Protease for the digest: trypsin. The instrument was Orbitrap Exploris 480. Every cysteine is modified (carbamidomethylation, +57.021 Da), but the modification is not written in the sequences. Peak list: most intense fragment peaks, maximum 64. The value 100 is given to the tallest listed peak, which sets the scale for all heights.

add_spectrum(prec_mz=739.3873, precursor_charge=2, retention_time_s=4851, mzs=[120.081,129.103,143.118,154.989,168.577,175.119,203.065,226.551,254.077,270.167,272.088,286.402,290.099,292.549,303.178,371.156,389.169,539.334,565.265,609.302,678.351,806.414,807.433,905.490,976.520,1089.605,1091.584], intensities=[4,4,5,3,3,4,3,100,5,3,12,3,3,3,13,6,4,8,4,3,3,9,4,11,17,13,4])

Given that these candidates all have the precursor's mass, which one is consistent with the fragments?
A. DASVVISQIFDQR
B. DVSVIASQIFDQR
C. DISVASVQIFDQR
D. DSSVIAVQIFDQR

The answer is D. b and y ions matched in the spectrum: 5 for A, 5 for B, 6 for C and 11 for D.

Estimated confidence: 99%
Fragment ions:
* 120.081 = imm F
* 175.119 = y1
* 203.065 = b2
* 272.088 = b3-H2O
* 290.099 = b3
* 303.178 = y2
* 371.156 = b4-H2O
* 389.169 = b4
* 565.265 = y4
* 678.351 = y5
* 806.414 = y6
* 905.490 = y7
* 976.520 = y8
* 1089.605 = y9